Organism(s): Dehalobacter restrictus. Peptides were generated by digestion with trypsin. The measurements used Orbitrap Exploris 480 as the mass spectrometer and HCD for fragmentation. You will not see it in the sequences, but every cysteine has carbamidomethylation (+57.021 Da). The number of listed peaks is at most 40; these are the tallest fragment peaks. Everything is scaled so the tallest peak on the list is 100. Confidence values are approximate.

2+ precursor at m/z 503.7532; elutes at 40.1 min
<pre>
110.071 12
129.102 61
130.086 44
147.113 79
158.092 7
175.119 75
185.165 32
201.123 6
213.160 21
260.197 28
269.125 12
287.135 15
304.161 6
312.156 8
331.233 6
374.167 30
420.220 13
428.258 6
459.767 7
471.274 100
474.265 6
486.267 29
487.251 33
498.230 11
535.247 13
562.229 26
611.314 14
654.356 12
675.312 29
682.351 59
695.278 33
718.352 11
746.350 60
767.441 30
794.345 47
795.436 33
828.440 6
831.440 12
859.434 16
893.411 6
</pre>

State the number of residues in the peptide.
Length: 9 residues.

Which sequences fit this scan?
LVVCDSASR [99%]

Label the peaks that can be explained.
158.092 is y1-NH3; 175.119 is y1; 185.165 is a2; 213.160 is b2; 420.220 is y4; 535.247 is y5; 695.278 is y6; 794.345 is y7; 893.411 is y8
Looks chimeric with: RM[+15.9949]EEIALK/2 at m/z 503.27, with 147.113 is y1; 260.197 is y2; 331.233 is y3; 562.229 is b4; 675.312 is b5; 746.350 is b6; 859.434 is b7